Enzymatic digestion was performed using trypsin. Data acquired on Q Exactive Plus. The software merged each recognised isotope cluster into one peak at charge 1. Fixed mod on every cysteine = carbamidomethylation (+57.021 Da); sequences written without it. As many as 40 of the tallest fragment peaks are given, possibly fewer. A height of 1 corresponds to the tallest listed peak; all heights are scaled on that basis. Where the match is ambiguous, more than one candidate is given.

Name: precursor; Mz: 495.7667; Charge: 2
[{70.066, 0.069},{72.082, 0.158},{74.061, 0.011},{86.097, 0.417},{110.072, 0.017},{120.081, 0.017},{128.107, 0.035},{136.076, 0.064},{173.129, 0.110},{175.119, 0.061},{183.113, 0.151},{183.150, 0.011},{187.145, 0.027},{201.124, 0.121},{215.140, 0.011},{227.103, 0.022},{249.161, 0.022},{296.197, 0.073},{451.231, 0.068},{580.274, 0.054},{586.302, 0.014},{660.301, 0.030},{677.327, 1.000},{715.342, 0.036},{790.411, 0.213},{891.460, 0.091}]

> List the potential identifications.
VTLPEFER
How sure: firm, 99%

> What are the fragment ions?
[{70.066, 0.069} [imm P],{72.082, 0.158} [imm V],{74.061, 0.011} [imm T],{86.097, 0.417} [imm L/I],{110.072, 0.017} [?],{120.081, 0.017} [imm F],{128.107, 0.035} [?],{136.076, 0.064} [?],{173.129, 0.110} [a2],{175.119, 0.061} [y1],{183.113, 0.151} [b2-H2O],{183.150, 0.011} [?],{187.145, 0.027} [int(TL-CO)],{201.124, 0.121} [b2],{215.140, 0.011} [int(TL)],{227.103, 0.022} [int(PE)],{249.161, 0.022} [?],{296.197, 0.073} [b3-H2O],{451.231, 0.068} [y3],{580.274, 0.054} [y4],{586.302, 0.014} [?],{660.301, 0.030} [y5-NH3],{677.327, 1.000} [y5],{715.342, 0.036} [?],{790.411, 0.213} [y6],{891.460, 0.091} [y7]]

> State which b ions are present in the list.
b2.

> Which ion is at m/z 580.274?
The signal at m/z 580.274 corresponds to y4, namely the last 4 residues (EFER), charge 1+.